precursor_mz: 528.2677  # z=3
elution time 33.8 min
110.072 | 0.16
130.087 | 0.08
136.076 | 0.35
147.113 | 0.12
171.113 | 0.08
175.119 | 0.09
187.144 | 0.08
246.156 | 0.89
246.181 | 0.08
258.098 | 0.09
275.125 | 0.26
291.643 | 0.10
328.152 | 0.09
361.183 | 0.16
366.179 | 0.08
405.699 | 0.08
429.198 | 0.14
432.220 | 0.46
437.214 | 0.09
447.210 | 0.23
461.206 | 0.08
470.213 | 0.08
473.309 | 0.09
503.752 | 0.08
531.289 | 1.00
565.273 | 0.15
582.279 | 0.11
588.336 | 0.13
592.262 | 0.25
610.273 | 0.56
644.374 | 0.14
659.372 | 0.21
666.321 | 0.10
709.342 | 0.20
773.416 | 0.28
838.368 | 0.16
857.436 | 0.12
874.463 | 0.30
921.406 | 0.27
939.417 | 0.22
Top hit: LDHAQTGDTIVADAR (prob. 0.75); else LDHAQTGDTLVADAR (prob. 0.20)
The I/L forms fit the peaks equally well.
Observed mass: 1581.781 Da
Ion assignments for the first candidate:
110.072	imm. H
171.113	int(VA)
175.119	y_1
246.156	y_2
361.183	y_3
366.179	b_3
432.220	y_4
437.214	b_4
461.206	b_9-H2O++
470.213	b_9++
531.289	y_5
565.273	b_5
644.374	y_6
666.321	b_6
838.368	b_8
921.406	b_9-H2O
939.417	b_9

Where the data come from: Species: Methylocystis hydrogenophila. Sample conditions: strain: SC2; material: cells. Peptides were generated by digestion with trypsin. Measured on Q Exactive.